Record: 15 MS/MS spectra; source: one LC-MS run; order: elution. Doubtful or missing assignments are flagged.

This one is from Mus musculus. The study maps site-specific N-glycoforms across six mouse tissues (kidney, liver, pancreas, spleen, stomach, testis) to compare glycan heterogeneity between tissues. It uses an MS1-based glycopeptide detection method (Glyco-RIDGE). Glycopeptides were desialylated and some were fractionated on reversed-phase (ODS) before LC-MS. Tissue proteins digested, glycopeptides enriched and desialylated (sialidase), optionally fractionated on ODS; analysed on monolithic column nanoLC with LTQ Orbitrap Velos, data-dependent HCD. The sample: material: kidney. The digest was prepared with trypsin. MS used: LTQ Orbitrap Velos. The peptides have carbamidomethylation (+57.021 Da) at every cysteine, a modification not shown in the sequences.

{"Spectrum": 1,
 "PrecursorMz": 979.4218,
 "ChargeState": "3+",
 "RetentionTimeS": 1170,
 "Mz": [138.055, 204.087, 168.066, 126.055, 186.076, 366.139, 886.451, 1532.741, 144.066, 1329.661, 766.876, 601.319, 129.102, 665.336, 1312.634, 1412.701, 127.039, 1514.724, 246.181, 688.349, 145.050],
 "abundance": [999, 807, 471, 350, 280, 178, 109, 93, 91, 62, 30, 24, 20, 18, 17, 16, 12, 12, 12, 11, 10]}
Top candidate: GNGSKPTSPEEVK plus an N-glycan near 1607 Da; its composition is open
Certainty: 90%
Measured neutral mass: 2935.244 Da
Annotated peaks: 129.102 y1-H2O | 138.055 HexNAc fragment oxonium | 144.066 HexNAc fragment oxonium | 168.066 HexNAc-2H2O oxonium | 186.076 HexNAc-H2O oxonium | 204.087 HexNAc oxonium | 246.181 y2 | 366.139 HexHexNAc oxonium | 601.319 y5 | 665.336 Y0++ | 688.349 y6 | 766.876 Y1++ | 886.451 y8 | 1329.661 Y0 | 1532.741 Y1

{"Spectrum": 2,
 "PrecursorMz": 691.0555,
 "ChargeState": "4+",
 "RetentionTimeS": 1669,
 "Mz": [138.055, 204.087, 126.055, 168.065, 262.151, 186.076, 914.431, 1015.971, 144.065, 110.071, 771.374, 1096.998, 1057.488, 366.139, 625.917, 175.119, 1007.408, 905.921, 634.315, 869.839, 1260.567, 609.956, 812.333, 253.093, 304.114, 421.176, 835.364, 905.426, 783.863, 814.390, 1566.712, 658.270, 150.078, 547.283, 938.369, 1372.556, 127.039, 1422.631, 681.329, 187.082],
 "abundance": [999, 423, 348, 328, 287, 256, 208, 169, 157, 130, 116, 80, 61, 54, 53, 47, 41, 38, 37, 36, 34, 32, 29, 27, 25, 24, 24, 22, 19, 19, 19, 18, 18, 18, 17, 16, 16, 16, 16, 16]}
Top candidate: no reliable match
Measured neutral mass: 2760.193 Da

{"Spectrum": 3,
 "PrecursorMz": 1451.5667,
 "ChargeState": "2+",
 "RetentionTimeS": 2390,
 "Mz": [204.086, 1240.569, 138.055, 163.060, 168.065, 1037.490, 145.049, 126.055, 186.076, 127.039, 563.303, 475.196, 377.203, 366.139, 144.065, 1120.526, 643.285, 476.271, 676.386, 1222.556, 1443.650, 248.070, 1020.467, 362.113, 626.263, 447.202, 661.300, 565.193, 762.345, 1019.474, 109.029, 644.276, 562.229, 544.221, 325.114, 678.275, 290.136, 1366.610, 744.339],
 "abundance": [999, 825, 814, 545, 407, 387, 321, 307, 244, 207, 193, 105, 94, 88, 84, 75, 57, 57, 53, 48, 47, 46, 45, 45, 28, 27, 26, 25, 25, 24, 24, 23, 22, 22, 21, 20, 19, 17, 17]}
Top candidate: SCN[Glycan:HexNAc2Hex9]ISVTEK
Certainty: 90%
PTMs: an N-glycan of composition HexNAc2Hex9 on N3
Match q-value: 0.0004
Source protein: Embigin (Emb, P21995)
Organism: Mus musculus
Measured neutral mass: 2901.119 Da
Annotated peaks: 138.055 HexNAc fragment oxonium | 144.065 HexNAc fragment oxonium | 168.065 HexNAc-2H2O oxonium | 186.076 HexNAc-H2O oxonium | 204.086 HexNAc oxonium | 248.070 b2 | 362.113 b3 | 366.139 HexHexNAc oxonium | 377.203 y3 | 447.202 a4 | 475.196 b4 | 476.271 y4 | 544.221 b5-H2O | 562.229 b5 | 563.303 y5 | 643.285 b6-H2O | 644.276 b6-NH3 | 661.300 b6 | 676.386 y6 | 744.339 b7-H2O | 762.345 b7 | 1037.490 Y0 | 1240.569 Y1 | 1443.650 Y2

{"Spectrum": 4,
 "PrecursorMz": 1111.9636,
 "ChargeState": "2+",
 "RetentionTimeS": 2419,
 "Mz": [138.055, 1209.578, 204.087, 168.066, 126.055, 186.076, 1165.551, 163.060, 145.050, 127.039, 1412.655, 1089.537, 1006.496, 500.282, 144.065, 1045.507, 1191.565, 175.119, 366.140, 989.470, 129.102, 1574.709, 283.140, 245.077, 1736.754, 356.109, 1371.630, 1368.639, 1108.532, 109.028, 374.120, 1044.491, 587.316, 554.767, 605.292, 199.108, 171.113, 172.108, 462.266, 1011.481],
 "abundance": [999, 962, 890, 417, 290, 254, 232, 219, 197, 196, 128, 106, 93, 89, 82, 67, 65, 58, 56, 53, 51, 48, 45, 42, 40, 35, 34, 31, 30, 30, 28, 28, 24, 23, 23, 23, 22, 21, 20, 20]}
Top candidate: TPMTN[Glycan:HexNAc2Hex5]SSIR
Certainty: 90%
PTMs: an N-glycan of composition HexNAc2Hex5 on N5
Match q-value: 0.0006
Source protein: N-acetylglucosamine-6-sulfatase (Gns, Q8BFR4)
Organism: Mus musculus
Measured neutral mass: 2221.913 Da
Annotated peaks: 138.055 HexNAc fragment oxonium | 144.065 HexNAc fragment oxonium | 168.066 HexNAc-2H2O oxonium | 171.113 a2 | 175.119 y1 | 186.076 HexNAc-H2O oxonium | 199.108 b2 | 204.087 HexNAc oxonium | 366.140 HexHexNAc oxonium | 462.266 y4 | 605.292 Y1++ | 1006.496 Y0 | 1209.578 Y1 | 1412.655 Y2 | 1574.709 Y3 | 1736.754 Y4

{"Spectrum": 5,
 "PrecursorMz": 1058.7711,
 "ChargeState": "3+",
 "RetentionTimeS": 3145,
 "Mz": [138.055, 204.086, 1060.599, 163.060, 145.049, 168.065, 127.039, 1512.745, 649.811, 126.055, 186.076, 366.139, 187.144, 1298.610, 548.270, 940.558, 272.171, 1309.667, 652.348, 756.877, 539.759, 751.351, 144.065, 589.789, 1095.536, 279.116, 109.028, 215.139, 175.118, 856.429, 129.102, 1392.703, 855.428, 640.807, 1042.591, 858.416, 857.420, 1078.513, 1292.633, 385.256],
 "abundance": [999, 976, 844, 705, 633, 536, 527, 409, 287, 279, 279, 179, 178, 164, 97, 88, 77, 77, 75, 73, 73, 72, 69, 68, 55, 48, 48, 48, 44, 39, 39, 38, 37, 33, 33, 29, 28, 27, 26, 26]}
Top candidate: TIPN[Glycan:HexNAc2Hex9]TTCHLPR
Certainty: 90%
PTMs: an N-glycan of composition HexNAc2Hex9 on N4
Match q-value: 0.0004
Source protein: Sodium/mannose cotransporter SLC5A10 (Slc5a10, Q5SWY8)
Organism: Mus musculus
Measured neutral mass: 3173.291 Da
Annotated peaks: 138.055 HexNAc fragment oxonium | 144.065 HexNAc fragment oxonium | 168.065 HexNAc-2H2O oxonium | 175.118 y1 | 186.076 HexNAc-H2O oxonium | 187.144 a2 | 204.086 HexNAc oxonium | 215.139 b2 | 272.171 y2 | 366.139 HexHexNAc oxonium | 385.256 y3 | 539.759 y9-NH3++ | 548.270 y9++ | 756.877 Y1++ | 858.416 Y2++ | 1078.513 y9-NH3 | 1095.536 y9 | 1309.667 Y0 | 1512.745 Y1

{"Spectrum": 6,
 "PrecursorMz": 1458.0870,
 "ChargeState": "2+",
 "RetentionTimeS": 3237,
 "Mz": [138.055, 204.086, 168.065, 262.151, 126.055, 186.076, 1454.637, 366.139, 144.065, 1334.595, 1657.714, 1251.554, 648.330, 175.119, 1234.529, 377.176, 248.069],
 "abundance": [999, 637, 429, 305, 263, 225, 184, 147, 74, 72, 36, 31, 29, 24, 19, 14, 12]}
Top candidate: SCIN[Glycan:HexNAc5Hex4]ESAIDSR
Certainty: 90%
PTMs: an N-glycan of composition HexNAc5Hex4 on N4
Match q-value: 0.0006
Source protein: Neprilysin (Mme, Q61391)
Organism: Mus musculus
Measured neutral mass: 2914.159 Da
Annotated peaks: 138.055 HexNAc fragment oxonium | 144.065 HexNAc fragment oxonium | 168.065 HexNAc-2H2O oxonium | 175.119 y1 | 186.076 HexNAc-H2O oxonium | 204.086 HexNAc oxonium | 248.069 b2 | 262.151 y2 | 366.139 HexHexNAc oxonium | 377.176 y3 | 648.330 y6 | 1251.554 Y0 | 1454.637 Y1 | 1657.714 Y2

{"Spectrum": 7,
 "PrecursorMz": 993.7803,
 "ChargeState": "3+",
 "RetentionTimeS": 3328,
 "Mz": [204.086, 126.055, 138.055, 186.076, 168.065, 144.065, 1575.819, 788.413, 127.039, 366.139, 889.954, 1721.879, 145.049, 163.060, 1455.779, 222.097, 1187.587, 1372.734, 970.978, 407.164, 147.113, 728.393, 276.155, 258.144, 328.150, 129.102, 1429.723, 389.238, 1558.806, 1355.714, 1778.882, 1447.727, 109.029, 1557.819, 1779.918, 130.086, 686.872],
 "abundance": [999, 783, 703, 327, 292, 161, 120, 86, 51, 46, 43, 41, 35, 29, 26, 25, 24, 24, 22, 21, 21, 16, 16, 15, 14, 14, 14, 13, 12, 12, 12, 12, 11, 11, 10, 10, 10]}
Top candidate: ILRGVN[Glycan:HexNAc4Hex4Fuc1]ESDIEK
Certainty: 90%
PTMs: an N-glycan of composition HexNAc4Hex4Fuc1 on N6
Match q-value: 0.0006
Source protein: Tubulointerstitial nephritis antigen-like (Tinag, Q9WUR0)
Organism: Mus musculus
Measured neutral mass: 2978.319 Da
Annotated peaks: 129.102 y1-H2O | 130.086 y1-NH3 | 138.055 HexNAc fragment oxonium | 144.065 HexNAc fragment oxonium | 147.113 y1 | 168.065 HexNAc-2H2O oxonium | 186.076 HexNAc-H2O oxonium | 204.086 HexNAc oxonium | 258.144 y2-H2O | 276.155 y2 | 366.139 HexHexNAc oxonium | 389.238 y3 | 686.872 Y0++ | 788.413 Y1++ | 889.954 Y2++ | 970.978 Y3++ | 1372.734 Y0 | 1575.819 Y1 | 1721.879 Y1+Fuc | 1778.882 Y2

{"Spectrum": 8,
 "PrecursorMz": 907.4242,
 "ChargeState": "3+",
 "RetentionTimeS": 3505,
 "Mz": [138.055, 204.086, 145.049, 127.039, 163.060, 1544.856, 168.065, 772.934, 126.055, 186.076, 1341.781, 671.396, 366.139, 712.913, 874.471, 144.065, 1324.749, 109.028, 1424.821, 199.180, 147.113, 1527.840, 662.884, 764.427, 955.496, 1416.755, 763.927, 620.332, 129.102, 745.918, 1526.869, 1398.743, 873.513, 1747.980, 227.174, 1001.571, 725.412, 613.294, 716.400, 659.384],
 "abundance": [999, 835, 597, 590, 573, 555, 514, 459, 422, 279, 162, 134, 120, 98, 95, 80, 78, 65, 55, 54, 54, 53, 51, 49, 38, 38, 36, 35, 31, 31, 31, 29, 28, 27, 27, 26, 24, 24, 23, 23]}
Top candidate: LLN[Glycan:HexNAc2Hex6]QTLRENLK
Certainty: 90%
PTMs: an N-glycan of composition HexNAc2Hex6 on N3
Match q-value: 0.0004
Source protein: Prenylcysteine oxidase 1 (Pcyox1, Q9CQF9)
Organism: Mus musculus
Measured neutral mass: 2719.251 Da
Annotated peaks: 129.102 y1-H2O | 138.055 HexNAc fragment oxonium | 144.065 HexNAc fragment oxonium | 147.113 y1 | 168.065 HexNAc-2H2O oxonium | 186.076 HexNAc-H2O oxonium | 199.180 a2 | 204.086 HexNAc oxonium | 227.174 b2 | 366.139 HexHexNAc oxonium | 659.384 y5 | 671.396 Y0++ | 772.934 Y1++ | 873.513 y7 | 874.471 Y2++ | 955.496 Y3++ | 1001.571 y8 | 1341.781 Y0 | 1544.856 Y1

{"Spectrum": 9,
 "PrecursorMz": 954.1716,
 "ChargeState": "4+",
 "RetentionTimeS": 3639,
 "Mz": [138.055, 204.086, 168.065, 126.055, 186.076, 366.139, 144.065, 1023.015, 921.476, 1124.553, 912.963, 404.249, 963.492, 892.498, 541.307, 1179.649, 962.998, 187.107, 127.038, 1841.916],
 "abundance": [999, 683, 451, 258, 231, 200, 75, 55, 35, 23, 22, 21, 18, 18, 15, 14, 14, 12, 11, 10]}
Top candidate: SVAQNYSSITHLHSIGK carrying about 1972 Da of N-glycan of unsettled composition
Certainty: 90%
Measured neutral mass: 3812.657 Da
Annotated peaks: 138.055 HexNAc fragment oxonium | 144.065 HexNAc fragment oxonium | 168.065 HexNAc-2H2O oxonium | 186.076 HexNAc-H2O oxonium | 187.107 b2 | 204.086 HexNAc oxonium | 366.139 HexHexNAc oxonium | 404.249 y4 | 541.307 y5 | 892.498 y8 | 921.476 Y0++ | 1023.015 Y1++ | 1124.553 Y2++ | 1179.649 y11

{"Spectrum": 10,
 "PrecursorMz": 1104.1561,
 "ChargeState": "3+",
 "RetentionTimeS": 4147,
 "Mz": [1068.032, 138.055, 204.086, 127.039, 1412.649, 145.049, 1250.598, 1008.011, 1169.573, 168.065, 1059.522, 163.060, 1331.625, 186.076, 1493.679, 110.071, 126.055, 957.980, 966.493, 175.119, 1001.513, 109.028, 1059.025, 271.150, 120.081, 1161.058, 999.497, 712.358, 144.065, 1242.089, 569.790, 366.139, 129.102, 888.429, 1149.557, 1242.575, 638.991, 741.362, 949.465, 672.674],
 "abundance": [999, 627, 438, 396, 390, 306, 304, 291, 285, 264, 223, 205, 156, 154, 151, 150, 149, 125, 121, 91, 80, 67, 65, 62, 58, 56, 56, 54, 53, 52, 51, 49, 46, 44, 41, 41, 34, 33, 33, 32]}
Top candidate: RNPSANTFLHLN[Glycan:HexNAc2Hex6]ASSFR
Certainty: 90%
PTMs: an N-glycan of composition HexNAc2Hex6 on N12
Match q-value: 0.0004
Source protein: Hyaluronidase-2 (Hyal2, O35632)
Organism: Mus musculus
Measured neutral mass: 3309.446 Da
Annotated peaks: 110.071 imm H | 120.081 imm F | 138.055 HexNAc fragment oxonium | 144.065 HexNAc fragment oxonium | 168.065 HexNAc-2H2O oxonium | 175.119 y1 | 186.076 HexNAc-H2O oxonium | 204.086 HexNAc oxonium | 271.150 b2 | 366.139 HexHexNAc oxonium | 569.790 b10++ | 712.358 Y1+++ | 741.362 b7 | 888.429 b8 | 966.493 Y0++ | 1001.513 b9 | 1068.032 Y1++ | 1169.573 Y2++ | 1250.598 Y3++ | 1331.625 Y4++ | 1412.649 Y5++

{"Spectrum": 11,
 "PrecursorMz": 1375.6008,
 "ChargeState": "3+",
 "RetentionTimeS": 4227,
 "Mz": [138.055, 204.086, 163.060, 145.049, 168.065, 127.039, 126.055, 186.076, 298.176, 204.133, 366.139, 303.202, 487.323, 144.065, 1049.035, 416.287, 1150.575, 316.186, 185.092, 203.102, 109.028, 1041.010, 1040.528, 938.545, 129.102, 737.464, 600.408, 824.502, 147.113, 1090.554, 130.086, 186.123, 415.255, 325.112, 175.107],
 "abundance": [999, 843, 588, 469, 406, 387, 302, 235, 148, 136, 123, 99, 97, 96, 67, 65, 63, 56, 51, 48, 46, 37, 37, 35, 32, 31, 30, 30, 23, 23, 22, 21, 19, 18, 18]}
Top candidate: unassigned
Measured neutral mass: 4123.781 Da

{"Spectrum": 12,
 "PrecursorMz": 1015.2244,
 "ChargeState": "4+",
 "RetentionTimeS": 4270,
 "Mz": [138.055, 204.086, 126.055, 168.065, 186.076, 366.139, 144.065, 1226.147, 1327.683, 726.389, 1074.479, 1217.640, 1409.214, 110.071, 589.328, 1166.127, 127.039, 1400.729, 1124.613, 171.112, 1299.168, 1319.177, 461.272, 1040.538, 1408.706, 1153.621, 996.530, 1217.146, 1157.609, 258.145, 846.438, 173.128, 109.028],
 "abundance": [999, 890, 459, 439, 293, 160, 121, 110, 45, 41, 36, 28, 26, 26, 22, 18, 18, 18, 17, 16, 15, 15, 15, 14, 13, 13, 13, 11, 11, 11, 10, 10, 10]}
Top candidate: RN[Glycan:HexNAc5Hex4Fuc1]TTGLPQNILSQVHQLNSK
Certainty: 90%
PTMs: an N-glycan of composition HexNAc5Hex4Fuc1 on N2
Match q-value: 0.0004
Source protein: Cubilin (Cubn, Q9JLB4)
Organism: Mus musculus
Measured neutral mass: 4056.868 Da
Annotated peaks: 110.071 imm H | 138.055 HexNAc fragment oxonium | 144.065 HexNAc fragment oxonium | 168.065 HexNAc-2H2O oxonium | 171.112 int(GL) | 186.076 HexNAc-H2O oxonium | 204.086 HexNAc oxonium | 366.139 HexHexNAc oxonium | 461.272 y4 | 589.328 y5 | 726.389 y6 | 1040.538 y9 | 1124.613 Y0++ | 1153.621 y10 | 1226.147 Y1++ | 1299.168 Y1+Fuc++ | 1327.683 Y2++ | 1400.729 Y2+Fuc++ | 1408.706 Y3++ | 1409.214 Y3++ isotope

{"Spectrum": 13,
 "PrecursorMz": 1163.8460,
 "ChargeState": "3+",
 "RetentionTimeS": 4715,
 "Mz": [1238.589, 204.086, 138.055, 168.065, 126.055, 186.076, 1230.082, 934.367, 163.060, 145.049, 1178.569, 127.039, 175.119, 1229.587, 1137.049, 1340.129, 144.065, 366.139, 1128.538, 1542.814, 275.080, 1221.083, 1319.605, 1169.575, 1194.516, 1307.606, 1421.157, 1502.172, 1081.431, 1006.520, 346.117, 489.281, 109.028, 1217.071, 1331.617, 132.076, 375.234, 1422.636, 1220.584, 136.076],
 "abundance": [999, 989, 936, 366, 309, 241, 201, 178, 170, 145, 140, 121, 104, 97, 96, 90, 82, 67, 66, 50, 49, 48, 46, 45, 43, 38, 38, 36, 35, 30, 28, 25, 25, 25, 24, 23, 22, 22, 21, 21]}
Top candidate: NCATSREDFLIYSLN[Glycan:HexNAc2Hex5]NSLR
Certainty: 90%
PTMs: an N-glycan of composition HexNAc2Hex5 on N15
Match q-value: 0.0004
Source protein: Low-density lipoprotein receptor-related protein 2 (Lrp2, A2ARV4)
Organism: Mus musculus
Measured neutral mass: 3488.516 Da
Annotated peaks: 136.076 imm Y | 138.055 HexNAc fragment oxonium | 144.065 HexNAc fragment oxonium | 168.065 HexNAc-2H2O oxonium | 175.119 y1 | 186.076 HexNAc-H2O oxonium | 204.086 HexNAc oxonium | 275.080 b2 | 346.117 b3 | 366.139 HexHexNAc oxonium | 375.234 y3 | 489.281 y4 | 934.367 b8 | 1081.431 b9 | 1137.049 Y0++ | 1194.516 b10 | 1238.589 Y1++ | 1307.606 b11 | 1340.129 Y2++ | 1421.157 Y3++ | 1502.172 Y4++

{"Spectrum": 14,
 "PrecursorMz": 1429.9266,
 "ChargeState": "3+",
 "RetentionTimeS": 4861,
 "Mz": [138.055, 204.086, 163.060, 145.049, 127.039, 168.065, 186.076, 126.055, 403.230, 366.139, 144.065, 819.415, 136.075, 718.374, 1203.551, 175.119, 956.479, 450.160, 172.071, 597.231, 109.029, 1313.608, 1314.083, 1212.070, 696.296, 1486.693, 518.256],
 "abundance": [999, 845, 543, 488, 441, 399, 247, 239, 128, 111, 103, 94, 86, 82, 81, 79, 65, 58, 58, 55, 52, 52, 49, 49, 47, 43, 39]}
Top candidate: GNYDFVEAMIVNN[Glycan:HexNAc2Hex9]HTSLDVER
Certainty: 90%
PTMs: an N-glycan of composition HexNAc2Hex9 on N13
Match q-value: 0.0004
Source protein: Neutral cholesterol ester hydrolase 1 (Nceh1, Q8BLF1)
Organism: Mus musculus
Measured neutral mass: 4286.758 Da
Annotated peaks: 136.075 imm Y | 138.055 HexNAc fragment oxonium | 144.065 HexNAc fragment oxonium | 168.065 HexNAc-2H2O oxonium | 172.071 b2 | 175.119 y1 | 186.076 HexNAc-H2O oxonium | 204.086 HexNAc oxonium | 366.139 HexHexNAc oxonium | 403.230 y3 | 450.160 b4 | 518.256 y4 | 597.231 b5 | 696.296 b6 | 718.374 y6 | 819.415 y7 | 956.479 y8 | 1212.070 Y0++ | 1313.608 Y1++

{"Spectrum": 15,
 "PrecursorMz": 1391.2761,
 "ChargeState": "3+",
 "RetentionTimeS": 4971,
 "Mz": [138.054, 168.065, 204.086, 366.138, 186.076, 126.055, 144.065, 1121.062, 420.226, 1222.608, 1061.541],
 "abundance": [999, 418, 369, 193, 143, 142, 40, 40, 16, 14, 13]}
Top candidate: unassigned
Measured neutral mass: 4170.806 Da